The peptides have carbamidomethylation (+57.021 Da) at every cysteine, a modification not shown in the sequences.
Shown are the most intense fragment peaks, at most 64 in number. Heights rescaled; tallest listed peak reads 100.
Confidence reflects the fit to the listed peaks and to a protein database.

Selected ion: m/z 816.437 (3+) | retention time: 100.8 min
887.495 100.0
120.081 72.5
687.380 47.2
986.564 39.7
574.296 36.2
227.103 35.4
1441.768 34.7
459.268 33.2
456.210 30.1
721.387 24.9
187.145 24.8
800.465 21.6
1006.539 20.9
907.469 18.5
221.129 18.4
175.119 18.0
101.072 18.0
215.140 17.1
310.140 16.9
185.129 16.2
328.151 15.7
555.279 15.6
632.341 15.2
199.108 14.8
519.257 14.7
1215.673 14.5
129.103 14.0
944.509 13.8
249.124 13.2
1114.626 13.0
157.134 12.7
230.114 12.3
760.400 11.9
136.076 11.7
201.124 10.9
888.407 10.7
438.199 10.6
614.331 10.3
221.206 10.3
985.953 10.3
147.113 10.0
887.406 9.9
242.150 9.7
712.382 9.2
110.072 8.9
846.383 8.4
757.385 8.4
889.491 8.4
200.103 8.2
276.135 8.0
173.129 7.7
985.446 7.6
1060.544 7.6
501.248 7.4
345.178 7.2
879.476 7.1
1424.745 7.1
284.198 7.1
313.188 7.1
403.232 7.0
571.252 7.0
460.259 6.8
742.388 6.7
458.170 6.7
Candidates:
#1 TFAQALQFVPETQVSLLDNGLR [99%]
Mods: none
Molecular formula: C110H175N29O34
Share of listed intensity explained: 79%
Order taken from the database: T1-F2, A3-A5, P10-E11, N19-L21
Peaks accounted for: 887.495 [y8]; 120.081 [imm. F]; 687.380 [y6]; 986.564 [y9]; 574.296 [y5]; 227.103 [int PE]; 1441.768 [y13]; 459.268 [y4]; 456.210 [int PETQ]; 721.387 [y13 2+]; 800.465 [y7]; 1006.539 [b9]; 907.469 [b8]; 221.129 [a2]; 175.119 [y1]; 101.072 [imm. Q]; 310.140 [int PET-H2O]; 185.129 [int AL]; 328.151 [int PET]; 555.279 [int PETQV]; 632.341 [b6]; 199.108 [int PE-CO]; 519.257 [b5]; 1215.673 [y11]; 249.124 [b2]; 1114.626 [y10]; 157.134 [int AL-CO]; 230.114 [int TQ]; 760.400 [b7]; 201.124 [int SL]; 614.331 [b6-H2O]; 242.150 [int LQ]; 712.382 [y13-H2O 2+]; 200.103 [int AQ]; 276.135 [int QF]; 173.129 [int SL-CO]; 501.248 [b5-H2O]; 879.476 [a8]; 1424.745 [y13-NH3]; 313.188 [int QAL]; 460.259 [int ALQF]; 742.388 [b7-H2O]

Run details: In terms of species, the sample is from Homo sapiens. Spectra were acquired by HCD fragmentation.